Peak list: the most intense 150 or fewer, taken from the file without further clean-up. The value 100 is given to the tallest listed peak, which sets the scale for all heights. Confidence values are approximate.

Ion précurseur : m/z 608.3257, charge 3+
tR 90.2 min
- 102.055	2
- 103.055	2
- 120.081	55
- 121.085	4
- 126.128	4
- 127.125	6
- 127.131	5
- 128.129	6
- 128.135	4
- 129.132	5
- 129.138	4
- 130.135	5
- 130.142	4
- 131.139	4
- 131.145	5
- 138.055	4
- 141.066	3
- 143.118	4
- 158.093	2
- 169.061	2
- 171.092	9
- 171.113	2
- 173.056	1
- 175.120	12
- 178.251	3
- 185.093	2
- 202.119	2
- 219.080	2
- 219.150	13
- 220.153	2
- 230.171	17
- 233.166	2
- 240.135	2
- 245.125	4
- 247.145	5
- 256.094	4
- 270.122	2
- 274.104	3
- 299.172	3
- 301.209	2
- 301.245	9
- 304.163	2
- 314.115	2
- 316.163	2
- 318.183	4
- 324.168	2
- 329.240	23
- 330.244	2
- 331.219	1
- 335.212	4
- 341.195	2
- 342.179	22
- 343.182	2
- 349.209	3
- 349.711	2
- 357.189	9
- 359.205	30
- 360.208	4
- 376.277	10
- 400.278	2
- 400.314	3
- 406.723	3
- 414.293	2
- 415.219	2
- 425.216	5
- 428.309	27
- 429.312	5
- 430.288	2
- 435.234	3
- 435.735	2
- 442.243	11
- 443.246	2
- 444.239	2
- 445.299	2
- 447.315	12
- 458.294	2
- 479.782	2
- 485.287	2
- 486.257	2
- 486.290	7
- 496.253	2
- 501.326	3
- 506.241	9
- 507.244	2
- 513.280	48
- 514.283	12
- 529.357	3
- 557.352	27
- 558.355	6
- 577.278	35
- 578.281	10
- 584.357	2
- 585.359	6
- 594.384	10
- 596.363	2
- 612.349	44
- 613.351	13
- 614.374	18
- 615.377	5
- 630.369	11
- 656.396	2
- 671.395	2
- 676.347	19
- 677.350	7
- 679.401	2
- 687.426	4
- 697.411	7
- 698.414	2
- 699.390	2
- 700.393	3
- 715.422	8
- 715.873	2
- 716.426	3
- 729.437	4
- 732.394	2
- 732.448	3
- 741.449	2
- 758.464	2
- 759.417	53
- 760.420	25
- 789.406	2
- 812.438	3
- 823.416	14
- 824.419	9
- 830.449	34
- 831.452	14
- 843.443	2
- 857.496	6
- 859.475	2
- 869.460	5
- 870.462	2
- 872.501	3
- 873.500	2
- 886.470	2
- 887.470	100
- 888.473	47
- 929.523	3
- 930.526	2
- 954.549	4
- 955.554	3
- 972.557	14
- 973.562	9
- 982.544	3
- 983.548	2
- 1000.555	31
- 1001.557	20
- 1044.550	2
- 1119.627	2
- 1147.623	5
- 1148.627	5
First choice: [+229.1629]-VVEGTN[+0.9840]GLFVAM[+15.9949]PSR
Probability correct: 0.99
PTMs: a TMT 6/10/11-plex tag on the N-terminus, deamidation on N6 and oxidation on M12
Intensity explained: 84%
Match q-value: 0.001
Species: Desulfitobacterium hafniense
Residues whose order the peaks leave open: P13-S14
What each peak is: 102.055 is E immonium | 120.081 is F immonium | 121.085 is F immonium M+1 | 126.128 is tag reporter | 127.125 is tag reporter | 127.131 is tag reporter | 128.129 is tag reporter | 128.135 is tag reporter | 129.132 is tag reporter | 129.138 is tag reporter | 130.135 is tag reporter | 130.142 is tag reporter | 131.139 is tag reporter | 131.145 is tag reporter | 143.118 is GL-CO internal | 158.093 is y1-NH3 | 171.113 is GL internal | 173.056 is N[+0.9840]G internal | 175.120 is y1 | 185.093 is PS internal | 219.080 is AM[+15.9949] internal | 219.150 is FV-CO internal | 220.153 is FV-CO internal M+1 | 230.171 is cleaved tag | 245.125 is y2-NH3 | 247.145 is FV internal | 256.094 is GTN[+0.9840]-H2O internal | 274.104 is GTN[+0.9840] internal | 301.245 is a1 | 318.183 is GLF internal | 329.240 is b1 | 330.244 is b1 M+1 | 341.195 is y3-H2O | 342.179 is y3-NH3 | 343.182 is y3-NH3 M+1 | 359.205 is y3 | 360.208 is y3 M+1 | 400.314 is a2 | 428.309 is b2 | 429.312 is b2 M+1 | 442.243 is y4-CH4SO | 443.246 is y4-CH4SO M+1 | 506.241 is y4 | 507.244 is y4 M+1 | 513.280 is y5-CH4SO | 514.283 is y5-CH4SO M+1 | 529.357 is a3 | 557.352 is b3 | 558.355 is b3 M+1 | 577.278 is y5 | 578.281 is y5 M+1 | 596.363 is b4-H2O | 612.349 is y6-CH4SO | 613.351 is y6-CH4SO M+1 | 614.374 is b4 | 615.377 is b4 M+1 | 676.347 is y6 | 677.350 is y6 M+1 | 687.426 is a5 | 697.411 is b5-H2O | 698.414 is b5-H2O M+1 | 715.422 is b5 | 716.426 is b5 M+1 | 759.417 is y7-CH4SO | 760.420 is y7-CH4SO M+1 | 812.438 is b6-H2O | 823.416 is y7 | 824.419 is y7 M+1 | 830.449 is b6 | 831.452 is b6 M+1 | 859.475 is a7 | 869.460 is b7-H2O | 870.462 is b7-H2O M+1 | 872.501 is y8-CH4SO | 873.500 is y8-CH4SO M+1 | 887.470 is b7 | 888.473 is b7 M+1 | 929.523 is y9-CH4SO | 930.526 is y9-CH4SO M+1 | 972.557 is a8 | 973.562 is a8 M+1 | 982.544 is b8-H2O | 983.548 is b8-H2O M+1 | 1000.555 is b8 | 1001.557 is b8 M+1 | 1044.550 is y10-CH4SO | 1119.627 is a9 | 1147.623 is b9 | 1148.627 is b9 M+1

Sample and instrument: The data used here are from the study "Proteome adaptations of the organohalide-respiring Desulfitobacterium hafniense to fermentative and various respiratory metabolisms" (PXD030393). organism=Desulfitobacterium hafniense DCB-2. Conditions of this sample: strain: DCB-2; material: cells; extract: OFF-Gel peptide fraction; fraction: 01. The digestion used trypsin. For these measurements the instrument was Orbitrap Fusion Lumos and fragmentation was done by HCD.